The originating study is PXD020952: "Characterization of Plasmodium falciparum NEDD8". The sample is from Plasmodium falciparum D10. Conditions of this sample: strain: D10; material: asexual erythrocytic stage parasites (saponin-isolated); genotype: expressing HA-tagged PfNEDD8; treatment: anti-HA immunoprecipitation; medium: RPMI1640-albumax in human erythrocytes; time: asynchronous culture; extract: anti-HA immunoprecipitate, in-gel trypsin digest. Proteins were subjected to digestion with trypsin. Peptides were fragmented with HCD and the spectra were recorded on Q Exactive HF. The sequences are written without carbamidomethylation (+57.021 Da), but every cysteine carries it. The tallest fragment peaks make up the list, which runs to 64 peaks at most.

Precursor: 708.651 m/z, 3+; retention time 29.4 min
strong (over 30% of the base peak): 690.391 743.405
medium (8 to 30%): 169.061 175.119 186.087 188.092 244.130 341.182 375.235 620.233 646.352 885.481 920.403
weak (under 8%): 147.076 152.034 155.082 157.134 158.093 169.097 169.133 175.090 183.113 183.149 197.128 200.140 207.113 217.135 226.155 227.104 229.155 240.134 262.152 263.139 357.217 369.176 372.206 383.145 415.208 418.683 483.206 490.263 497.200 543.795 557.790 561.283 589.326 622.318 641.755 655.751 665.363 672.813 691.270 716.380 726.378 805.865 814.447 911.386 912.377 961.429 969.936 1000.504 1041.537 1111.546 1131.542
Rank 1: GQVGGDVNVEMDAAPGVDLSR + a calcium ion in place of two protons (+37.947 Da) (site open)
Match confidence: high
Species: Homo sapiens
Marked peaks:
158.09: a2
169.06: b2-NH3
175.12: y1
186.09: b2
240.13: internal-AAP
262.15: y2
369.18: internal-PGVD
372.21: y7 2+
375.24: y3
490.26: y4
589.33: y5
646.35: y6
726.38: y7-NH3
743.41: y7
814.45: y8
885.48: y9
911.39: y18-H2O 2+
920.40: y18 2+
969.94: y19 2+
1000.50: y10
1131.54: y11